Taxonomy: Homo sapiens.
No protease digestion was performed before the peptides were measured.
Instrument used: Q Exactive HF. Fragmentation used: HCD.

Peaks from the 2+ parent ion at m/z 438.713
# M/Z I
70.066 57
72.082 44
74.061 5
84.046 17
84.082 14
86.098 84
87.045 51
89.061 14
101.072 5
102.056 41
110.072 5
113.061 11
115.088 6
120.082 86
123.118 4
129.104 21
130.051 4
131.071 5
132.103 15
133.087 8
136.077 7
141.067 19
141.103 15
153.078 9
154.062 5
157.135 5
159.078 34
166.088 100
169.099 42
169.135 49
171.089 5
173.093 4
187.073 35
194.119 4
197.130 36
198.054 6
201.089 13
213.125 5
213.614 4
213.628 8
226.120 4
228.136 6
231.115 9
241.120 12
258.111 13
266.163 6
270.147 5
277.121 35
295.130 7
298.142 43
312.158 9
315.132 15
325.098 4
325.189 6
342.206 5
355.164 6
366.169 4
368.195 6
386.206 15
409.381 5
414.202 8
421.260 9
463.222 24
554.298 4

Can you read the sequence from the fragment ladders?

At charge 2+, a precursor m/z of 438.713 gives a neutral mass of 875.411 Da.

Stepping through the y ions from the C-terminus, beginning from water plus a proton (19.018):
y1 166.088: +147.070 = F
y2 295.130: +129.042 = E
y3 366.169: +71.039 = A
y4 463.222: +97.053 = P
Delta mass, final y ion to intact peptide (MH+): 413.20 = residues left unassigned

b series, reading in from the N-terminus, initial value a proton (1.007):
b(n) 187.073: +186.066 = a gap that may be W, or A + D, or E + G (this step gives no order)
b(n) 258.111: +71.038 = A
b(n) 315.132: +57.021 = G
b(n) 414.202: +99.070 = V

These steps get as far as <gap 186.066>AGVPAEF, leaving the gaps open.

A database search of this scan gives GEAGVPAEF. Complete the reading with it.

186.066 = GE (calculated 186.064)
Total: 875.402 Da calculated, 875.411 Da from the precursor.

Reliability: secure
Ion assignments: 70.066 immonium P, 72.082 immonium V, 84.046 immonium E-H2O, 102.056 immonium E, 120.082 immonium F, 159.078 a2, 166.088 y1, 187.073 b2, 228.136 internal AGV, 258.111 b3, 277.121 y2-H2O, 295.130 y2, 298.142 internal PAE, 315.132 b4, 325.189 internal AGVP, 366.169 y3, 386.206 a5, 414.202 b5, 463.222 y4